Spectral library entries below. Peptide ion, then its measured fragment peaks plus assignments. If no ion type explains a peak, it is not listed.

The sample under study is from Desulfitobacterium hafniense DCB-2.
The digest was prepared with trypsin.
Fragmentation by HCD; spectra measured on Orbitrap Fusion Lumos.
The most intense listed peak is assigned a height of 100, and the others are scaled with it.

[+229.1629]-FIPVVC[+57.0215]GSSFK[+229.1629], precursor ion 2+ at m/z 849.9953
(1209.652) 21.9 (y9)
(1014.535) 14.2 (y7 iso1)
(1013.532) 11.9 (y7)
(914.465) 12.7 (y6)
(754.433) 7.9 (y5)
(697.415) 5.2 (y4)
(686.450) 6.3 (b4)
(658.456) 3.7 (a4)
(610.381) 9.4 (y3)
(523.347) 11.9 (y2)
(490.327) 49.0 (b2)
(462.331) 22.7 (a2)
(377.242) 100.0 (b1)
(376.279) 15.3 (y1)
(349.246) 36.6 (a1)
(310.215) 3.2 (internal IPV)
(296.200) 4.9 (internal PVV)
(230.172) 98.0 (cleaved tag)
(197.130) 12.1 (internal PV)
(169.135) 11.6 (internal PV-CO)
Conf.: confident

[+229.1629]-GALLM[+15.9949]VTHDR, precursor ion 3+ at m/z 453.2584
(823.450) 2.6 (y7-CH4SO)
(774.364) 2.3 (y6)
(731.441) 6.4 (b5)
(710.365) 19.4 (y6-CH4SO)
(667.442) 10.1 (b5-CH4SO)
(627.327) 22.7 (y5)
(610.302) 2.0 (y5-NH3)
(609.317) 2.2 (y5-H2O)
(584.404) 58.9 (b4)
(556.409) 8.3 (a4)
(528.258) 39.1 (y4)
(511.232) 4.6 (y4-NH3)
(510.248) 2.2 (y4-H2O)
(471.318) 100.0 (b3)
(443.323) 20.9 (a3)
(432.260) 2.1 (p-CH4SO^3+ iso1)
(431.926) 1.4 (p-CH4SO^3+)
(427.210) 20.2 (y3)
(410.183) 6.5 (y3-NH3)
(358.233) 51.4 (b2)
(354.145) 3.3 (internal THD)
(338.186) 1.3 (internal VTH)
(330.238) 13.2 (a2)
(320.175) 1.3 (internal VTH-H2O)
(290.149) 9.6 (y2)
(287.195) 5.6 (b1)
(273.122) 2.7 (y2-NH3)
(264.633) 4.7 (y4^2+)
(255.627) 1.2 (y4-H2O^2+)
(253.096) 5.7 (internal HD)
(239.117) 8.4 (internal TH)
(230.173) 2.8 (cleaved tag)
(221.106) 1.4 (internal TH-H2O)
(214.108) 7.9 (y3^2+)
(211.121) 1.5 (internal TH-CO)
(175.121) 31.6 (y1)
(158.094) 2.4 (y1-NH3)
(110.073) 9.3 (imm H)
Conf.: confident